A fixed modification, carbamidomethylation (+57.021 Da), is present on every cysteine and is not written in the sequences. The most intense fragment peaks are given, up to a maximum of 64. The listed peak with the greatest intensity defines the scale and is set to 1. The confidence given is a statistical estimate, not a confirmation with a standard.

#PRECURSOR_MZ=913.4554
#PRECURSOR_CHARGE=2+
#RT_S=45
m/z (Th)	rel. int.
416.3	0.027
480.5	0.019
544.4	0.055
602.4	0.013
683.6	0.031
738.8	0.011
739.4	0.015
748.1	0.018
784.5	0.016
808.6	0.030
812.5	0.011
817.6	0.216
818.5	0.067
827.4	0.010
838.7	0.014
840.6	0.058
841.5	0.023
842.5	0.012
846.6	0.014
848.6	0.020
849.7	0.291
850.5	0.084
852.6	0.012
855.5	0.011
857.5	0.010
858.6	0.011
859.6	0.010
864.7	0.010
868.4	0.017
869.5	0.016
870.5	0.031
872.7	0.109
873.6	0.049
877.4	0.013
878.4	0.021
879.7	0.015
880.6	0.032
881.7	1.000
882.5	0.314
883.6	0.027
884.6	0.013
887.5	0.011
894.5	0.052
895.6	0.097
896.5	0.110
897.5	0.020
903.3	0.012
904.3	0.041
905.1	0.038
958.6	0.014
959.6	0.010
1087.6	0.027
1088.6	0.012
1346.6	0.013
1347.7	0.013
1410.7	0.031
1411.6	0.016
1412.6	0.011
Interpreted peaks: y3 416.3; y9 1087.6; y9^2 544.4; y11^2 683.6; b12 1410.7; parent-H2O^2 904.3; y9+i 1088.6; b12+i 1411.6
Best match: ALM[Oxidation]EYDESLRGELRK 0.90
Modified residues: oxidation on M3
Precursor error: -4.2 ppm
Bond coverage: 3 of 14
Measured neutral mass: 1824.896 Da
Stretches of unproven order: A1-E4, Y5-D6, E7-E12, L13-K15

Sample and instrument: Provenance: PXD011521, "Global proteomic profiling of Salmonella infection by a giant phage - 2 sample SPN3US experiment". Protease for the digest: trypsin. MS/MS acquired on LTQ Orbitrap Velos. The fragment scans are low resolution (about ±0.5 m/z).